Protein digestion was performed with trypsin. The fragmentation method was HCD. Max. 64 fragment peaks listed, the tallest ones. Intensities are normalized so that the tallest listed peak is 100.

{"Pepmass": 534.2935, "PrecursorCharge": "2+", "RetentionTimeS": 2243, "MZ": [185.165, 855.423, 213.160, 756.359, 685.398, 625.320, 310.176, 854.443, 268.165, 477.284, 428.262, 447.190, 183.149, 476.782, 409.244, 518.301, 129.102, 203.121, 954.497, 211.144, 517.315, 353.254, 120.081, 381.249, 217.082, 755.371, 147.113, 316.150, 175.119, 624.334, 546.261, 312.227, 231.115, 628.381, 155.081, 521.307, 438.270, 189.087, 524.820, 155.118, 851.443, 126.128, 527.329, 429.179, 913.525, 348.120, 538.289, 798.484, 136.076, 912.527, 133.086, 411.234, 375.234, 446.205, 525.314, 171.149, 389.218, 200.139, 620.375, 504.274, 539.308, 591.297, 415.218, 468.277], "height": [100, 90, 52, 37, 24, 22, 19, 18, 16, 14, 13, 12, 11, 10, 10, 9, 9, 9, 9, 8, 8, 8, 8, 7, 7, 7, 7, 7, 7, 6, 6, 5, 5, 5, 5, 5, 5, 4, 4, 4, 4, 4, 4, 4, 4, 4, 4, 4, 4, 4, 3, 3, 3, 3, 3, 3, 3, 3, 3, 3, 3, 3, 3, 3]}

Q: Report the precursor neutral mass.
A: Take the m/z, subtract 1.00728, multiply what remains by 2, and you get 1066.572 Da.

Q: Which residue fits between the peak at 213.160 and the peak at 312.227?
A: That is a gap of 99.067, so it matches valine (V) (residue mass 99.068).

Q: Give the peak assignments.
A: 147.113 (y1+); 310.176 (y2+); 409.244 (y3+); 538.289 (y4+); 625.320 (y5+); 756.359 (y6+); 855.423 (y7+); 954.497 (y8+); 213.160 (b2+); 312.227 (b3+); 129.102 (y1-H2O+); 185.165 (a2+); 189.087 (internal SQ(+0.98)-CO); 203.121 (internal VM-CO); 217.082 (internal SQ(+0.98)); 231.115 (internal VM); 316.150 (internal SQ(+0.98)V); 348.120 (internal MSQ(+0.98)); 447.190 (internal VMSQ(+0.98)); 136.076 (immonium Y)

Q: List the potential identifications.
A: LVVMSQ(+0.98)VYK - 99%

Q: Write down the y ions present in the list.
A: y1, y2, y3, y4, y5, y6, y7 and y8.

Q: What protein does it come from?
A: TBCC domain-containing protein 1 (TBCCD1, Q9NVR7), residues 309 to 317.